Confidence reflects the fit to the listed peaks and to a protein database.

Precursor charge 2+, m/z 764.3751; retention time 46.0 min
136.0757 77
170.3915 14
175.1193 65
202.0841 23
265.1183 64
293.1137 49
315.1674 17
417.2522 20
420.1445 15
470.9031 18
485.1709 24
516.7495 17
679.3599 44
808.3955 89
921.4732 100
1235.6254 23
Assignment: YESNLIEFDNKR
Estimated probability: 99%
Alternatives: n/a
Modifications: none
Mass error: -0.6 ppm
Share of listed intensity explained: 87%
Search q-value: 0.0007
Protein: H/ACA ribonucleoprotein complex subunit CBF5 (CBF5, P33322)
Organism: Saccharomyces cerevisiae
Observed mass: 1526.736 Da
Residues the ladder does not order: Y1-E2, S3-L5, F8-D9, N10-K11
Ions assigned:
m/z 136.0757: Imm-Y
m/z 175.1193: y1
m/z 202.0841: internal SN
m/z 265.1183: a2
m/z 293.1137: b2
m/z 315.1674: internal SNL
m/z 417.2522: y3
m/z 679.3599: y5
m/z 808.3955: y6
m/z 921.4732: y7
m/z 1235.6254: y10

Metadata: Biological source: Saccharomyces cerevisiae. Sample details: strain: BY4741; material: cells; genotype: NAT3-protein A tagged; treatment: bait Nat3p (NatB); extract: IgG affinity purification of translating ribosomes (sel-TRAP). Proteolysis: trypsin. Instrument: Q Exactive, HCD.